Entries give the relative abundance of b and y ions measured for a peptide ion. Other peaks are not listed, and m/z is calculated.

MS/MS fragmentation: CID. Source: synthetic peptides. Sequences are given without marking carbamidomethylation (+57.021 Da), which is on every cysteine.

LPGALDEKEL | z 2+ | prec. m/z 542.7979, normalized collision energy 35
211.144: 20 "b2" | 261.145: 10 "y2" | 339.203: 40 "b4"
373.700: 10 "y6++" | 389.239: 20 "y3" | 412.729: 50 "b8++"
437.729: 10 "y8++" | 452.287: 30 "b5" | 477.251: 280 "b9++"
486.256: 1000 "y9++" | 518.282: 70 "y4" | 567.314: 70 "b6"
633.309: 60 "y5" | 696.356: 50 "b7" | 746.393: 60 "y6"
817.430: 20 "y7" | 824.451: 120 "b8" | 874.452: 100 "y8"
953.494: 30 "b9" | 971.504: 40 "y9"

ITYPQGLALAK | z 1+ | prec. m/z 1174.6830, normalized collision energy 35
402.271: 90 "y4" | 515.355: 50 "y5" | 572.377: 160 "y6"
603.314: 20 "b5" | 660.335: 40 "b6" | 700.435: 40 "y7"
773.419: 50 "b7" | 797.488: 1000 "y8" | 844.456: 190 "b8"
957.540: 140 "b9" | 960.551: 310 "y9" | 1028.578: 200 "b10"
1061.599: 60 "y10"

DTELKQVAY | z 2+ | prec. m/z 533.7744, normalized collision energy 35
182.081: 410 "y1" | 217.082: 50 "b2" | 253.118: 320 "y2"
346.124: 80 "b3" | 352.187: 20 "y3" | 407.719: 50 "b7++"
425.737: 70 "y7++" | 443.237: 420 "b8++" | 459.209: 140 "b4"
476.261: 20 "y8++" | 480.245: 60 "y4" | 587.304: 30 "b5"
608.340: 230 "y5" | 715.362: 40 "b6" | 721.424: 150 "y6"
814.430: 570 "b7" | 850.467: 120 "y7" | 885.468: 1000 "b8"

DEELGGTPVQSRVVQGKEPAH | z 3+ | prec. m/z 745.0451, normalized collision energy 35
245.077: 113 "b2" | 324.167: 57 "y3" | 374.119: 245 "b3"
487.203: 94 "b4" | 544.225: 38 "b5" | 601.246: 19 "b6"
604.331: 38 "y11++" | 638.326: 57 "y6" | 668.360: 57 "y12++"
684.841: 94 "b13++" | 702.294: 76 "b7" | 766.384: 585 "y7"
816.944: 245 "y15++" | 845.455: 321 "y16++" | 865.453: 340 "y8"
873.966: 1000 "y17++" | 930.508: 773 "y18++" | 955.484: 57 "b18++"
995.029: 245 "y19++" | 1039.529: 208 "b20++"

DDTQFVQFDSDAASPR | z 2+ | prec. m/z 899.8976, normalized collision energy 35
272.172: 300 "y2" | 332.109: 30 "b3" | 359.204: 690 "y3"
430.241: 190 "y4" | 460.167: 60 "b4" | 483.220: 10 "y9++"
501.278: 250 "y5" | 596.783: 10 "y11++" | 607.236: 80 "b5"
616.305: 190 "y6" | 670.318: 50 "y12++" | 703.337: 400 "y7"
706.304: 280 "b6" | 734.347: 90 "y13++" | 784.871: 60 "y14++"
818.364: 770 "y8" | 834.363: 480 "b7" | 842.384: 200 "y15++"
965.432: 1000 "y9" | 981.431: 270 "b8" | 1093.491: 740 "y10"
1096.458: 210 "b9" | 1183.490: 90 "b10" | 1298.517: 160 "b11"
1369.554: 250 "b12" | 1440.591: 510 "b13" | 1527.623: 290 "b14"
1624.676: 40 "b15"